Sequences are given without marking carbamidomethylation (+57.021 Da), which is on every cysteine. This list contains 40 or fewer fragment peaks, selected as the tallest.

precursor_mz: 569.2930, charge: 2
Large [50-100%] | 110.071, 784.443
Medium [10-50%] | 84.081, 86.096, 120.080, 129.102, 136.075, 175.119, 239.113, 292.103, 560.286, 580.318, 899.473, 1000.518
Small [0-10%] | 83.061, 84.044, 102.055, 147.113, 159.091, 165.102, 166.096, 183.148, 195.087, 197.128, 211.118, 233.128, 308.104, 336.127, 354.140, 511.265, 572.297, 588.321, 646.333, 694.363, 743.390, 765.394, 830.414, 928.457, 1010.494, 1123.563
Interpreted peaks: y1 = 175.119, y4 = 588.321, y6 = 784.443, y7 = 899.473, y8 = 1000.518, b2 = 239.113, b3 = 354.140, b3-H2O = 336.127, a2 = 211.118, parent-H2O++ = 560.286, int(PV) = 197.128, int(PVWQ) = 511.265, imm(Q-NH3) = 84.044, imm(H) = 110.071, imm(W) = 159.091
Possible peptides:
1. HTDPVWQVR [99%]
Chemical formula: C51H76N16O14
Share of listed intensity explained: 57%
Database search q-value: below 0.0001
Measured neutral mass: 1136.571 Da

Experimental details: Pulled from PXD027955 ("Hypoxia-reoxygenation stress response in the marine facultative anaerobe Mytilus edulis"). This sample is of Mytilus edulis origin. Digestion was done with trypsin. The mass spectrometer used for acquisition was Q Exactive.